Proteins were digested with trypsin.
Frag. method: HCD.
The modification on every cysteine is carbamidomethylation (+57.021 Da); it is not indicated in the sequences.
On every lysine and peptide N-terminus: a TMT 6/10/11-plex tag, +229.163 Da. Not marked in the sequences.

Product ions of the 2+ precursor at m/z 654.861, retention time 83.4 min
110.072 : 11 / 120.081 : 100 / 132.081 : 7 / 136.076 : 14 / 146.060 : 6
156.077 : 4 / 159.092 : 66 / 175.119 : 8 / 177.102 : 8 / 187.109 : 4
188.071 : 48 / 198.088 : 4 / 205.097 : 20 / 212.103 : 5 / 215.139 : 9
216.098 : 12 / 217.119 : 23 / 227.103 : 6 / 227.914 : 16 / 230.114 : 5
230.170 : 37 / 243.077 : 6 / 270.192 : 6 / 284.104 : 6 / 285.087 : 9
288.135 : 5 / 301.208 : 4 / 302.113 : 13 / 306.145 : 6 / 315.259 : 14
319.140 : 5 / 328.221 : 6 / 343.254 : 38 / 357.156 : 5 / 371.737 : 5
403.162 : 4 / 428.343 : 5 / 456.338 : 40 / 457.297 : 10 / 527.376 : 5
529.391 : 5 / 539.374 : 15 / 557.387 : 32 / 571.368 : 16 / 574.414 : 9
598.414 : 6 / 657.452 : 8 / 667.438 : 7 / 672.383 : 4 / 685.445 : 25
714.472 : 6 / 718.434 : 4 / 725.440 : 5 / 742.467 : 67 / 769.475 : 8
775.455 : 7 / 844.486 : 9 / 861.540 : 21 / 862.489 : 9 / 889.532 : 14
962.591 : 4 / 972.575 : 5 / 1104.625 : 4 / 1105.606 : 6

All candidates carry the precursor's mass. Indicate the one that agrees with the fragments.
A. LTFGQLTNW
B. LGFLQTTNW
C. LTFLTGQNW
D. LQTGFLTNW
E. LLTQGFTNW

The answer is E.

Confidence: 0.99
Peak labels:
y1	205.10
y2	319.14
b1	343.25
b2	456.34
b3	557.39
b4	685.45
b5	742.47
b6	889.53
b8	1104.63
y2-NH3	302.11
y3-NH3	403.16
b3-H2O	539.37
b4-H2O	667.44
b5-NH3	725.44
b7-H2O	972.58
a1	315.26
a2	428.34
a3	529.39
a4	657.45
a5	714.47
a6	861.54
internal TN-H2O	198.09
internal TQ-H2O	212.10
internal LT	215.14
internal TN	216.10
internal TQ	230.11
internal GFT-H2O	288.14
internal GFT	306.15
F immonium	120.08
W immonium	159.09
tag ion	230.17